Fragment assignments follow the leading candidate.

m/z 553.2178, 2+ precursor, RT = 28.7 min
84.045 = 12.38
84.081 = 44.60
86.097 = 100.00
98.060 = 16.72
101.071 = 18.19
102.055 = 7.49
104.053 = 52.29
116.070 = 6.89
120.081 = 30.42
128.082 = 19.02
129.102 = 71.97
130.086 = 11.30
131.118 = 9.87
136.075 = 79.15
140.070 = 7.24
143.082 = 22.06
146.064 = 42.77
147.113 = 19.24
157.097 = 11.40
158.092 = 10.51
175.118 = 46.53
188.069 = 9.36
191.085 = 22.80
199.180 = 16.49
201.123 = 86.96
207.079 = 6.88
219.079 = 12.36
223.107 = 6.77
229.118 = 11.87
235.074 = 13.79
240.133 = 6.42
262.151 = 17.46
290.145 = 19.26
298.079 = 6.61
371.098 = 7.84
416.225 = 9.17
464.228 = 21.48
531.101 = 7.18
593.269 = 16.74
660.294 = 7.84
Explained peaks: {"y1": 175.118, "y2": 262.151, "y4": 464.228, "y5": 593.269, "b2": 235.074, "y1-NH3": 158.092, "a2": 207.079, "imm(E-H2O)": 84.045, "imm(E)": 102.055, "imm(M)": 104.053, "imm(Y)": 136.075}
Assignment: M[+15.9949]SYDEAMSR
Confidence: 0.99
Close rivals: -
Mods: oxidation on M1
Monoisotopic mass: 1104.4216 Da
Precursor mass error: -0.5 ppm
Backbone bonds with an ion: 5 of 8
Protein: Aspartate--tRNA(Asp/Asn) ligase (aspS, A0A0B6A969)
Species: Priestia megaterium
Order not fixed by the main ion series: M1-S2, Y3-D4, A6-M7

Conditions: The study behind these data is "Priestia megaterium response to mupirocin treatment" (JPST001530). Origin (species): Priestia megaterium NBRC 15308 = ATCC 14581. Recorded for this sample: strain: NBRC 15308 (ATCC 14581). Protein cleavage by trypsin. Instrument of acquisition: Q Exactive.